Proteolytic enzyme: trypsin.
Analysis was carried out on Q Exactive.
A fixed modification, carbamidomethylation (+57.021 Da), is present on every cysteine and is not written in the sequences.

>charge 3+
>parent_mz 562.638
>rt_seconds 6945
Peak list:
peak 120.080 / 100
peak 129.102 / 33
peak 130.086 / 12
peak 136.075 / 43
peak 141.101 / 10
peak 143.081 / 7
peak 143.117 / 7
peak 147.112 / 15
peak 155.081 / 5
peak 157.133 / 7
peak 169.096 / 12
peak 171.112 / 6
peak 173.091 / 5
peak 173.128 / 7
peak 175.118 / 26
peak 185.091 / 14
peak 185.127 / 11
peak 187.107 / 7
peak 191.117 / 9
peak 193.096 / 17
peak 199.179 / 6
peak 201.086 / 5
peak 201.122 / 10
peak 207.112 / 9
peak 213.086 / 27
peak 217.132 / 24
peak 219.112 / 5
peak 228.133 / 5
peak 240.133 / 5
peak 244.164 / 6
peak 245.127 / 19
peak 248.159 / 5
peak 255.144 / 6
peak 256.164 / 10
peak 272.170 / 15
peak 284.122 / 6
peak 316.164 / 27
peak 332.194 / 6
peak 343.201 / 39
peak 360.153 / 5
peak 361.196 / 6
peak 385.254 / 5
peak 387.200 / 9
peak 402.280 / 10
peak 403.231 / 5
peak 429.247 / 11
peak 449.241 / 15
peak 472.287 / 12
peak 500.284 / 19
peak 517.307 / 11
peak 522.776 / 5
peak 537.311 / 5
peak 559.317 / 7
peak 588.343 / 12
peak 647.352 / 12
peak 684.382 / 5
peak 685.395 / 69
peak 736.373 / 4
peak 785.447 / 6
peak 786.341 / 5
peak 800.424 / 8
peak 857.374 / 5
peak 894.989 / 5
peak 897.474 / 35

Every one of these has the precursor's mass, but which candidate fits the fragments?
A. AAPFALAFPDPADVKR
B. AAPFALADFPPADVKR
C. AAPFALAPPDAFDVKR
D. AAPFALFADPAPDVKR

AAPFALAFPDPADVKR, listed as A. Matched b and y fragment ions: 13 for A, 10 for B, 7 for C and 10 for D.

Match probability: 99%
Explained peaks: 120.080: Imm-F; 141.101: int(AP-CO); 143.081: b2; 157.133: int(AL-CO); 169.096: int(AP); 175.118: y1; 185.091: int(PD-CO); 185.127: int(AL); 191.117: int(FA-CO); 213.086: int(PD); 217.132: int(PF-CO); 219.112: int(FA); 240.133: b3; 245.127: int(PF); 256.164: int(ALA); 284.122: int(DPA); 316.164: int(APF); 332.194: int(FAL); 343.201: y6++; 360.153: int(FPD); 385.254: y3-NH3; 387.200: b4; 402.280: y3; 403.231: int(FALA); 429.247: int(PFAL); 449.241: y8++; 500.284: y4-NH3; 517.307: y4; 522.776: y9++; 588.343: y5; 647.352: int(PFALAF); 685.395: y6; 800.424: y7; 897.474: y8